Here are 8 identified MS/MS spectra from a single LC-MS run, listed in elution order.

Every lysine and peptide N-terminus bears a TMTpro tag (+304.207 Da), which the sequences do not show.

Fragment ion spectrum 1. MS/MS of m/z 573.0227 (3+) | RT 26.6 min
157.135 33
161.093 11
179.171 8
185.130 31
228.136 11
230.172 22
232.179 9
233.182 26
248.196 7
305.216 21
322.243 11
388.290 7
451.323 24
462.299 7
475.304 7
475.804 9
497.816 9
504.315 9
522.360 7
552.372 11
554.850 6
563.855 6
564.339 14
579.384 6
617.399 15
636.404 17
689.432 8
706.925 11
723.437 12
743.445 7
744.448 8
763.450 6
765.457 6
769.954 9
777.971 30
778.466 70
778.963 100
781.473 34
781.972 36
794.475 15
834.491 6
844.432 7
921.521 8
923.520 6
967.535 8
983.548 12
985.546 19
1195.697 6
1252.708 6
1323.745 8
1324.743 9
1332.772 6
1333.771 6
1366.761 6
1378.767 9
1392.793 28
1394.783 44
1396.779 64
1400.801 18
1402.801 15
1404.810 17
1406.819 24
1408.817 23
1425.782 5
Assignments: 305.216 = intact tag, 451.323 = y1, 462.299 = b3^2, 497.816 = b4^2, 522.360 = y2, 579.384 = y3, 636.404 = y4, 723.437 = y5, 794.475 = y6, 923.520 = y7, 1195.697 = b7
Possible identities:
* GKEASGGAK	probable, 90%
From protein: Regulator of G-protein signaling 7-binding protein (Rgs7bp, Q8BQP9)
Location: 155-163
Stretches of unproven order: G1-K2

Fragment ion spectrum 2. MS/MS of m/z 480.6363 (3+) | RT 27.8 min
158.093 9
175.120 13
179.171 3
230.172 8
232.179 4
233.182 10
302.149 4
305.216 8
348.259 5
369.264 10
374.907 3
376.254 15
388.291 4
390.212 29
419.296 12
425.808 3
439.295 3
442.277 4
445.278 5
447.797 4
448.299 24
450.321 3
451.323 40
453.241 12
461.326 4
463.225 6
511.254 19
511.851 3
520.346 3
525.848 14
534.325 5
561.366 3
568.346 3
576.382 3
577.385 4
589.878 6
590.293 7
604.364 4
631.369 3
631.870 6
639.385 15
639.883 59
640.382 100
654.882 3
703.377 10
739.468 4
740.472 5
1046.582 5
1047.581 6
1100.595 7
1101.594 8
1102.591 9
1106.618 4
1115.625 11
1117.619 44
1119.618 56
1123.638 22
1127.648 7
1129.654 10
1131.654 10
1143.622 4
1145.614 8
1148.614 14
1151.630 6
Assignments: 158.093 = y1-NH3, 175.120 = y1, 302.149 = y3-NH3, 305.216 = intact tag, 369.264 = b1^2, 390.212 = y4, 425.808 = b2^2, 461.326 = b3^2, 525.848 = b4^2, 561.366 = b5^2, 589.878 = b6^2, 590.293 = y6, 703.377 = y7
Possible identities:
* KIAEAGSR	probable, 90%
Stretches of unproven order: none

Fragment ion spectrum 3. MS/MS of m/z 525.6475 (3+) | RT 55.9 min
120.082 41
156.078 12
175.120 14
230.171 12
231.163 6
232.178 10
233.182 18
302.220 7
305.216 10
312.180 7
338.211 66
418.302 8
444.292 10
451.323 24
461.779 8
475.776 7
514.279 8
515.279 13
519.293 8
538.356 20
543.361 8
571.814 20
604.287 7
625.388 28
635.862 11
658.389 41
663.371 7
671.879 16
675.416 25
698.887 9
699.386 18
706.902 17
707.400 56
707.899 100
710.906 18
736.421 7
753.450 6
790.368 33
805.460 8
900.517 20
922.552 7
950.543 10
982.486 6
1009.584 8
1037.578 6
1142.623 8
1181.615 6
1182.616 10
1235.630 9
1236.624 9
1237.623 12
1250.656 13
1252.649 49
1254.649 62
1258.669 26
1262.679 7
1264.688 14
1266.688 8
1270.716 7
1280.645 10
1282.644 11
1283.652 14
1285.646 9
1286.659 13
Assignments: 120.082 = imm F, 231.163 = b1^2, 305.216 = intact tag, 338.211 = b3^2, 451.323 = y1, 475.776 = b5^2, 519.293 = b6^2, 538.356 = y2, 543.361 = b2-NH3, 625.388 = y3, 658.389 = b3-NH3, 675.416 = b3, 736.421 = y4-NH3, 753.450 = y4, 805.460 = b4-NH3, 900.517 = y5, 922.552 = a5, 950.543 = b5, 1009.584 = a6, 1037.578 = b6
Possible identities:
* RVDFQSSK	secure, 99%
From protein: Transcription factor HIVEP2 (Hivep2, Q3UHF7)
Location: 2403-2410
Stretches of unproven order: V2-D3

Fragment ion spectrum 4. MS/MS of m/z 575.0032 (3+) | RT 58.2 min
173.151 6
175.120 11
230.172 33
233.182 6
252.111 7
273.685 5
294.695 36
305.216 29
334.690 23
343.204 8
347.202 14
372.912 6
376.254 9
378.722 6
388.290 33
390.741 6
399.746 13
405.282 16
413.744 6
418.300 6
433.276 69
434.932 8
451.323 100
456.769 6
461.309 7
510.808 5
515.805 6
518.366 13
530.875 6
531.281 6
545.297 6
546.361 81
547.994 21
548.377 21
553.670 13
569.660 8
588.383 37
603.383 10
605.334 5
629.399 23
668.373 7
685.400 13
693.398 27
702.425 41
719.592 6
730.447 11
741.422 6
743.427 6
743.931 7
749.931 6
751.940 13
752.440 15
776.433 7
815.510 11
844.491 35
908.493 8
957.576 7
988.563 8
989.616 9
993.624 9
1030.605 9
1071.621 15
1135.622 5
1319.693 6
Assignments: 252.111 = NH internal, 294.695 = y2^2, 305.216 = intact tag, 343.204 = y3-NH3^2, 399.746 = y4-NH3^2, 405.282 = a1, 433.276 = b1, 451.323 = y1, 456.769 = y5-NH3^2, 515.805 = y6^2, 518.366 = a2, 546.361 = b2, 553.670 = prec-CH4SO^3, 588.383 = y2, 629.399 = b3-CH4SO, 685.400 = y3-NH3, 693.398 = b3, 702.425 = y3, 730.447 = b4-CH4SO, 776.433 = b4-H2O, 815.510 = y4, 844.491 = b5-CH4SO, 908.493 = b5, 957.576 = b6-CH4SO, 1030.605 = y6, 1071.621 = b7-CH4SO, 1135.622 = b7
Possible identities:
* QLM(ox)TNLNHK	secure, 99%
From protein: RILP-like protein 1 (Rilpl1, Q9JJC6)
Location: 132-140
Stretches of unproven order: T4-N5

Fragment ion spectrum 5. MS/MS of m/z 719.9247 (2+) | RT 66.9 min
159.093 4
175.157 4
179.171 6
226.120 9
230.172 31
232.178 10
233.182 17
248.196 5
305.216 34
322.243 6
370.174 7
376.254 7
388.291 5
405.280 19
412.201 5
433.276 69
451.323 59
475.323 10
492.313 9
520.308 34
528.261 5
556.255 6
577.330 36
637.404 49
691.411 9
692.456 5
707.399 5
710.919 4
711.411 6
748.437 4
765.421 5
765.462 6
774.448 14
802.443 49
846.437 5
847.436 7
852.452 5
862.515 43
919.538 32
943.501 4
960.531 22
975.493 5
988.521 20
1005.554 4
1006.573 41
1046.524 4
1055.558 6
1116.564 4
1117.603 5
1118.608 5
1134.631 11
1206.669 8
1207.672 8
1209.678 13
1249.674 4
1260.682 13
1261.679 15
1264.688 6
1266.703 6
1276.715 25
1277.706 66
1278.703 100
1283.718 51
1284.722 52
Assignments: 159.093 = imm W, 226.120 = PQ internal, 305.216 = intact tag, 370.174 = SGPQ internal, 405.280 = a1, 412.201 = PQW internal, 433.276 = b1, 451.323 = y1, 492.313 = a2, 520.308 = b2, 577.330 = b3, 637.404 = y2, 710.919 = prec-H2O^2, 711.411 = prec-NH3^2, 748.437 = y3-NH3, 765.462 = y3, 774.448 = a5, 802.443 = b5, 862.515 = y4, 919.538 = y5, 960.531 = a6, 988.521 = b6, 1006.573 = y6
Possible identities:
* QSGPQWK	secure, 99%
From protein: YLP motif-containing protein 1 (Ylpm1, D3YWX2)
Location: 827-833
Stretches of unproven order: none

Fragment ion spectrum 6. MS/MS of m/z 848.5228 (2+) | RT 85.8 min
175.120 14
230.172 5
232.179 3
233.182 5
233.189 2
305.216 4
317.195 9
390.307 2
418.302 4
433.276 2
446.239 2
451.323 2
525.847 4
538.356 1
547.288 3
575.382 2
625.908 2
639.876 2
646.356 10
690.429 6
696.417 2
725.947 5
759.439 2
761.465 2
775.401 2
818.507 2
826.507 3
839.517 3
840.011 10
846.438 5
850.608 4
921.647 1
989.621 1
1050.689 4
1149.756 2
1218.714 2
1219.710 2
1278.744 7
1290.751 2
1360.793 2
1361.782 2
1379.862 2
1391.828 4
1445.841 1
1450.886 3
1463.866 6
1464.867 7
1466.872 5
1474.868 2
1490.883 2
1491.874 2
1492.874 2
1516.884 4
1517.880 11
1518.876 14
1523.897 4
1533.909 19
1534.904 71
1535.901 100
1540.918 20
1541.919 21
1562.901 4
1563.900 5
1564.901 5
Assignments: 175.120 = y1, 305.216 = intact tag, 317.195 = y3, 390.307 = a1, 418.302 = b1, 446.239 = y4, 547.288 = y5, 575.382 = b5^2, 625.908 = b6^2, 639.876 = y9^2, 646.356 = y6, 690.429 = b7^2, 725.947 = b8^2, 761.465 = b9^2, 775.401 = y7, 839.517 = prec-H2O^2, 840.011 = prec-NH3^2, 846.438 = y8, 850.608 = b2, 921.647 = b3, 1050.689 = b4, 1149.756 = b5, 1278.744 = y9, 1379.862 = b7, 1450.886 = b8
Possible identities:
* LKAEVTEAAR	secure, 99%
From protein: Plectin (Plec, Q9QXS1)
Location: 2357-2366
Stretches of unproven order: none

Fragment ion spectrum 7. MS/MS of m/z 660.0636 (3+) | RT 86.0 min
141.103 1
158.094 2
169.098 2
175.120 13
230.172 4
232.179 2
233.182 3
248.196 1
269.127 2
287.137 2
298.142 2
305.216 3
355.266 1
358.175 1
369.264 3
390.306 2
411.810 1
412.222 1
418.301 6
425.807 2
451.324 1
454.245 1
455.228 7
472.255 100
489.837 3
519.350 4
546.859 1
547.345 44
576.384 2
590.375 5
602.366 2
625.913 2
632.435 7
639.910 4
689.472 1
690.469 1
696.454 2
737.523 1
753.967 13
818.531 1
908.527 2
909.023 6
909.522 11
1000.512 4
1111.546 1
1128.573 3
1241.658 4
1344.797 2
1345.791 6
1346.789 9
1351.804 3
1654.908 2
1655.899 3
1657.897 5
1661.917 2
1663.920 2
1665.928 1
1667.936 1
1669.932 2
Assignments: 141.103 = PA-CO internal, 158.094 = y1-NH3, 169.098 = PA internal, 175.120 = y1, 287.137 = y2-NH3, 298.142 = PAE internal, 305.216 = intact tag, 358.175 = y3-NH3, 369.264 = b1^2, 425.807 = b2^2, 454.245 = y4-H2O, 455.228 = y4-NH3, 472.255 = y4, 489.837 = b3^2, 546.859 = b5^2, 590.375 = b6^2, 639.910 = b7^2, 696.454 = b8^2, 737.523 = b1, 753.967 = b9^2, 1000.512 = y10, 1111.546 = y11-NH3, 1128.573 = y11, 1241.658 = y12
Possible identities:
* KIQGGSVLDPAER	secure, 99%
Stretches of unproven order: P10-E12

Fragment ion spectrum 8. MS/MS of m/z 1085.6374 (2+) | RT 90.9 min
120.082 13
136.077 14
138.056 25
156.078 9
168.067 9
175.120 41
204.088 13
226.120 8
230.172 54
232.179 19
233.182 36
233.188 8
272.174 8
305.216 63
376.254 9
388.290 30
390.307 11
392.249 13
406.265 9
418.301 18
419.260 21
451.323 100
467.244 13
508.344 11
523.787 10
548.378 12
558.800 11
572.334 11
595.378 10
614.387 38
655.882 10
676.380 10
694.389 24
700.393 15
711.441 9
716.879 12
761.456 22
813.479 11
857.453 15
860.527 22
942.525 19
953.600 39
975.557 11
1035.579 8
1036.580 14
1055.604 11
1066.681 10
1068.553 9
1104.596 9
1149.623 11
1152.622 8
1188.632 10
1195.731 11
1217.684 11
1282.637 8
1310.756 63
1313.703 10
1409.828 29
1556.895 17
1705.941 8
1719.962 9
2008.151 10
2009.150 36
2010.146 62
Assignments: 120.082 = imm F, 136.077 = imm Y, 305.216 = intact tag, 406.265 = b1, 451.323 = y1, 614.387 = y2, 655.882 = b6^2, 761.456 = y3, 860.527 = y4, 953.600 = b3, 975.557 = y5, 1066.681 = b4, 1104.596 = y6, 1195.731 = b5, 1217.684 = y7, 1310.756 = b6, 1409.828 = b7, 1556.895 = b8, 1719.962 = b9
Possible identities:
* TKDIEDVFYK	secure, 99%
From protein: Serine/arginine-rich splicing factor 1 (Srsf1, Q6PDM2)
Location: 29-38
Stretches of unproven order: K2-D3

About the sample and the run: Species: Mus musculus. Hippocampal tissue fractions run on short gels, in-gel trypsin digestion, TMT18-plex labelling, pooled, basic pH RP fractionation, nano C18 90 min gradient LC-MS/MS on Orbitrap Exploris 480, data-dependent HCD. Experimental condition: run type: fraction series; material: hippocampus; fraction: 6. Proteolytic enzyme: trypsin. Acquisition details: instrument Orbitrap Exploris 480, fragmentation HCD.